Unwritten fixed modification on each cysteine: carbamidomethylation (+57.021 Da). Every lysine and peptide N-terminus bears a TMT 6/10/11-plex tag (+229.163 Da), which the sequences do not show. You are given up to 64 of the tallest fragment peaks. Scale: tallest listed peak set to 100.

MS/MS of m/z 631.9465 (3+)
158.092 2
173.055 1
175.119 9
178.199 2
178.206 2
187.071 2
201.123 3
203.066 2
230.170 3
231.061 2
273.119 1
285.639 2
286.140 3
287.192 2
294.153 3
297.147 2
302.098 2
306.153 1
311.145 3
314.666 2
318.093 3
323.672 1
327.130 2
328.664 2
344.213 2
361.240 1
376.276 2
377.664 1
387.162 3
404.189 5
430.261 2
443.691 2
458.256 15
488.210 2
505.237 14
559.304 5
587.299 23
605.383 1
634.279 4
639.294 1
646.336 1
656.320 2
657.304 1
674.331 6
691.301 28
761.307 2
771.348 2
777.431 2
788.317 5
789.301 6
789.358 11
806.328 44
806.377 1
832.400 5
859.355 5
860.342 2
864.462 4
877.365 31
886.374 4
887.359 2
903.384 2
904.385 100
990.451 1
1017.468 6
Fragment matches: y1 175.119, y4 404.189, y5 505.237, y6 634.279, y7 691.301, y8 806.328, y9 877.365, y10 990.451, b1 287.192, b2 344.213, b3 458.256, b4 587.299, b5 674.331, b6 789.358, b7 904.385, b8 1017.468, y1-NH3 158.092, y2-NH3 273.119, y4-NH3 387.162, y5-NH3 488.210, y8-H2O 788.317, y8-NH3 789.301, y9-H2O 859.355, y9-NH3 860.342, b5-H2O 656.320, b5-NH3 657.304, b6-H2O 771.348, b7-H2O 886.374, b7-NH3 887.359, a3 430.261, a4 559.304, a5 646.336, int N[Deamidated]G 173.055, int AN[Deamidated] 187.071, int SD 203.066, int DD 231.061, int N[Deamidated]GE 302.098, int SDD 318.093, tag ion 230.170
Peptide candidates:
- GGNESDDLAN[Deamidated]GETGGDR (99%)
Modified residues: deamidation on N10 | Elemental formula: C70[13C]4H117N22[15N]O35 | Calculated monoisotopic mass: 1892.8187 Da | Precursor error: -0.5 ppm | Matched intensity: 87% | Protein: Transport and Golgi organization protein 1 homolog (Mia3, Q8BI84) | Location: 1454-1470 | Neutral mass: 1892.818 Da | Residues whose order the peaks leave open: G14-D16

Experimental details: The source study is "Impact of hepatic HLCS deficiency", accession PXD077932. The analysed material came from Mus musculus. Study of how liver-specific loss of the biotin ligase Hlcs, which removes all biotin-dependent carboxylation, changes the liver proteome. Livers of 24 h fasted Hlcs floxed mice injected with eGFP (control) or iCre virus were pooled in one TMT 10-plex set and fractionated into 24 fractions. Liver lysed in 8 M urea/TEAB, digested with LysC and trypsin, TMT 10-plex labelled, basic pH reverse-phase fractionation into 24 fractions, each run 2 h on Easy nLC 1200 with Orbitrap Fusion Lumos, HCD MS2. Conditions of this sample: run type: fraction series; material: liver; genotype: Hlcs floxed; time: 24 h fasted; tmt mix: eGFP-injected control and iCre-injected Hlcs liver knockout; fraction: 6. Digested with trypsin. Recorded with HCD fragmentation (instrument: Orbitrap Fusion Lumos).